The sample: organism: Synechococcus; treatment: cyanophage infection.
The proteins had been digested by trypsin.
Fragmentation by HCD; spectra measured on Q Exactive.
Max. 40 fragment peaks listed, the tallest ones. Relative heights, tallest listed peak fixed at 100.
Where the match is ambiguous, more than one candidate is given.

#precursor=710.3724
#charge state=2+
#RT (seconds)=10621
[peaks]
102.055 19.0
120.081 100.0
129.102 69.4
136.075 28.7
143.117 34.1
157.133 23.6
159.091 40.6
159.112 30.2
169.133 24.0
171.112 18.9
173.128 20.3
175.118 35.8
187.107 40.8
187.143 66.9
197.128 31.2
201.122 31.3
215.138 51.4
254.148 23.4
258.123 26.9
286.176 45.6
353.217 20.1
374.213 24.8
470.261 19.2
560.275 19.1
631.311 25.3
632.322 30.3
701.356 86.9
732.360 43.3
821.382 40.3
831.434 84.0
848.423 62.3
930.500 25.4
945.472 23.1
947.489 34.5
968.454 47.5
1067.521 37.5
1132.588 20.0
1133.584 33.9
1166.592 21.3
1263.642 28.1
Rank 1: (+57.02)-VPVVFGGWTSASR - 85%; anything else - 15%
PTMs: carbamidomethylation on the N-terminus
Bonds covered: 6 of 12
Precursor neutral mass: 1418.730 Da
What each peak is: 120.081 [immonium F], 129.102 [a1], 159.091 [immonium W], 175.118 [y1], 254.148 [b2], 353.217 [b3], 632.322 [y12++], 701.356 [precursor-H2O++], 821.382 [y8], 968.454 [y9], 1067.521 [y10], 1166.592 [y11], 1263.642 [y12]